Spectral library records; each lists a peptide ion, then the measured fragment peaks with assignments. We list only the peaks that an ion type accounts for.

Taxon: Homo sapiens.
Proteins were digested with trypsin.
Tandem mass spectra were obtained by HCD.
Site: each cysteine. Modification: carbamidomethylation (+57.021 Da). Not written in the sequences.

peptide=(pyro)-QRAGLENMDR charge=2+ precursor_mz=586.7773
> (175.12 | 999) y1
> (998.44 | 653) b9
> (268.14 | 350) b2
> (905.41 | 345) y8
> (379.17 | 174) b4-17
> (752.37 | 161) b7
> (834.38 | 148) y7
> (535.23 | 142) y4
> (664.27 | 113) y5
> (104.05 | 104) immonium M
> (777.35 | 104) y6
> (638.32 | 100) b6
> (421.18 | 98) y3
> (158.09 | 89) y1-17
Assignment confidence: confident